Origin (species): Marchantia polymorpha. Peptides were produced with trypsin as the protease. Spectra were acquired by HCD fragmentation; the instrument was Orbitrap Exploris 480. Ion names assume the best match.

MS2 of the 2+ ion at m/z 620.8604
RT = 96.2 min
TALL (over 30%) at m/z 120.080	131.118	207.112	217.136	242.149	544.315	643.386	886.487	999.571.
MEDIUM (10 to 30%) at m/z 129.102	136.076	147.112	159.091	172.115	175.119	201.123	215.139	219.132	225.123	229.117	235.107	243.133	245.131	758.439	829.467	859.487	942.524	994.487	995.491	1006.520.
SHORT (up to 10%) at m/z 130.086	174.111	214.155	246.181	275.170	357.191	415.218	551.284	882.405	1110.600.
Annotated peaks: 175.119 (y1), 544.315 (y5), 643.386 (y6), 829.467 (y7), 886.487 (y8), 999.571 (y9), 242.149 (b2), 1110.600 (y10-NH3), 225.123 (b2-NH3), 214.155 (a2), 357.191 (internal LGW), 159.091 (immonium W)
ID: LQLGWVGVVNR, confident, 99%
Modifications: none
Monoisotopic mass: 1239.7088 Da
Share of listed intensity explained: 45%
Order not shown by the fragments: L1-Q2, G7-N10